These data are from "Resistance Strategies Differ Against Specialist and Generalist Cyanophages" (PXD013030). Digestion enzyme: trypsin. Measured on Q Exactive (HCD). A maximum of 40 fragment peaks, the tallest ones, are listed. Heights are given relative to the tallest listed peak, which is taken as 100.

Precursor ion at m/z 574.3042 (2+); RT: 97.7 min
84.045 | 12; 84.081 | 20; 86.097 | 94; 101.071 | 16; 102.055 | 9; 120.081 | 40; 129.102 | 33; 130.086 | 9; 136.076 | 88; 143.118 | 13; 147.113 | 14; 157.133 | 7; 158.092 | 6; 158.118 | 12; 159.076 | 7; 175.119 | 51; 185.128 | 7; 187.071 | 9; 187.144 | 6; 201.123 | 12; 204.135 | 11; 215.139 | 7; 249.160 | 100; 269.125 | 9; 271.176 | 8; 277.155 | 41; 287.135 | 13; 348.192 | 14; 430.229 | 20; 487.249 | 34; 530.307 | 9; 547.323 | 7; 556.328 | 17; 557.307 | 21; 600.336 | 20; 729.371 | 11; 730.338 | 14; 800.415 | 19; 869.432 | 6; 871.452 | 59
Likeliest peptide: YLAAELGPE[Carbamidomethyl]K
Confidence: moderate
Not ruled out: none
Measured neutral mass: 1146.594 Da
Fragment assignments:
y1	147.11
y3	430.23
y4	487.25
y5	600.34
y6	729.37
y7	800.42
y8	871.45
b2	277.16
b3	348.19
y1-H2O	129.10
y1-NH3	130.09
a2	249.16
int(LA-CO)	157.13
int(LA)	185.13
E-H2O immonium	84.05
K-NH3 immonium	84.08
L/I immonium	86.10
E immonium	102.06
Y immonium	136.08